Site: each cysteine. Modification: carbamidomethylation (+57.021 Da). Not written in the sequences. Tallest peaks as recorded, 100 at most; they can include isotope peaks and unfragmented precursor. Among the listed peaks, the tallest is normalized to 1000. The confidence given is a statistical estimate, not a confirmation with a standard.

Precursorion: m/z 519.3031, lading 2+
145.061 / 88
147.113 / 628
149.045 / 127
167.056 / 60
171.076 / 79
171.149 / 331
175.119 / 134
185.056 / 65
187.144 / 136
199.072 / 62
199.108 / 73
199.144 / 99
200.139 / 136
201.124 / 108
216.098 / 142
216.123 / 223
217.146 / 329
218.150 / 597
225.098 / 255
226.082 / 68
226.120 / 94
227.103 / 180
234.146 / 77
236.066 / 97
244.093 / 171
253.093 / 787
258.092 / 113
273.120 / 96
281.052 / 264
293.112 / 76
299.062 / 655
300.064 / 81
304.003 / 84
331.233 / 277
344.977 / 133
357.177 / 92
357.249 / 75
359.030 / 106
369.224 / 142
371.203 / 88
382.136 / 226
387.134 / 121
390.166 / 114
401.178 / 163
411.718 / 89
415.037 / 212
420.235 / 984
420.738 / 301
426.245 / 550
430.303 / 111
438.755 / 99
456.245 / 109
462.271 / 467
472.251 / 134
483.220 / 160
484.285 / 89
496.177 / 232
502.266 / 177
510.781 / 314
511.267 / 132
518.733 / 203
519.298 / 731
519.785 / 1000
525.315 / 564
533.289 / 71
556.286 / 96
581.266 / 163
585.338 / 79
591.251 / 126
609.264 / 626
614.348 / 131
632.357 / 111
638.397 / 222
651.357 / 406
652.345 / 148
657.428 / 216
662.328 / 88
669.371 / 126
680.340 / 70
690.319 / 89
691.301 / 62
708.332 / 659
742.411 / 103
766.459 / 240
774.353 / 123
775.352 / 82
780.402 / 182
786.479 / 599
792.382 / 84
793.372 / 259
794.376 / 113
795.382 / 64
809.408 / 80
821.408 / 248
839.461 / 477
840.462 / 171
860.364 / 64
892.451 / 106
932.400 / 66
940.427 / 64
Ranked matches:
1) VVPQEQPLK [95%]
Modifications: none; Molecular formula: C47H80N12O14; Theoretical neutral mass: 1036.5917 Da; Intensity explained: 16%; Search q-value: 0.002; Species: Bos taurus; Measured neutral mass: 1036.592 Da
Assigned peaks:
147.11 y1
357.25 y3
614.35 y5
742.41 y6
839.46 y7
420.24 y7++
199.14 b2
411.72 y7-NH3++
171.15 a2
420.74 y7++ isotope
840.46 y7 isotope
Likely interfering peptide: DHENIVIAK [z=2] - y2 218.15, b2 253.09, y3 331.23, b3 382.14, y4 430.30, b4 496.18, b5 609.26, y6 657.43, b6 708.33, b8 892.45

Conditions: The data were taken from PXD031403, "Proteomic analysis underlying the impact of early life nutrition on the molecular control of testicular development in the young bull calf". Species sampled: Bos taurus. Sample details: material: testes parenchyma. The peptides result from digestion with trypsin. Which instrument and fragmentation? Q Exactive and HCD.